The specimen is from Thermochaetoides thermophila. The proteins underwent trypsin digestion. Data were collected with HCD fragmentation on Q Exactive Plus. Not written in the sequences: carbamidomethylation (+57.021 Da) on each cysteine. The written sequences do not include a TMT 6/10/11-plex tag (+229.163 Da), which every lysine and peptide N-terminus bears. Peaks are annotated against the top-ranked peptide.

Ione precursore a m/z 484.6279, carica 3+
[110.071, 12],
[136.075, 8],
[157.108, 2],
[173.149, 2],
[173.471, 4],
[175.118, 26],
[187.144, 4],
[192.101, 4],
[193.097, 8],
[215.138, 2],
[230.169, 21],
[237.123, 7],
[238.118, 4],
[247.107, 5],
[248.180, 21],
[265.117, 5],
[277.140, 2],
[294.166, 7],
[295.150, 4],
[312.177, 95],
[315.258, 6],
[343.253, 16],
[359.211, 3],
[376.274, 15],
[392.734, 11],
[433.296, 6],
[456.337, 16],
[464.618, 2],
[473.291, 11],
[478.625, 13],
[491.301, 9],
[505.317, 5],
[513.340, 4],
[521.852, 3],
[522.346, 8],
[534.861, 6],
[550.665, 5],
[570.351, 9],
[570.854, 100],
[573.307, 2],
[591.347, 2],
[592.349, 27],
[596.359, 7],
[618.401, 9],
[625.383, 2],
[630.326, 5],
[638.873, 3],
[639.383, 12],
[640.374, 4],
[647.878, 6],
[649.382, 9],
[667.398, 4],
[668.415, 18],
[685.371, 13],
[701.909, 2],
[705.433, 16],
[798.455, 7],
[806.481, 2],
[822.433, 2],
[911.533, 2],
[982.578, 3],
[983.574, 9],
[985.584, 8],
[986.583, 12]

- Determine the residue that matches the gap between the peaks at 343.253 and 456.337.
  Gap 113.084: leucine or isoleucine (L/I), residue mass 113.084.

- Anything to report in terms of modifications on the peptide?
  Yes. Modification entry: deamidation on N6.

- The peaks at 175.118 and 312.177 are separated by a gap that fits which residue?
  That is a gap of 137.059, so it matches histidine (H) (residue mass 137.059).

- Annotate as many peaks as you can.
  * 110.071 = imm H
* 157.108 = y1-H2O
* 175.118 = y1
* 230.169 = cleaved tag
* 294.166 = y2-H2O
* 295.150 = y2-NH3
* 312.177 = y2
* 315.258 = a1
* 343.253 = b1
* 392.734 = y4²⁺
* 456.337 = b2
* 473.291 = int. DK
* 478.625 = precursor-H2O³⁺
* 513.340 = b5²⁺
* 570.854 = b6²⁺
* 639.383 = b7²⁺
* 668.415 = b4
* 685.371 = int. PDKN[Deamidated]
* 822.433 = int. PDKN[Deamidated]H

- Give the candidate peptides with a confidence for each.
  IIPDKN[Deamidated]HR
Chance of being right: 99%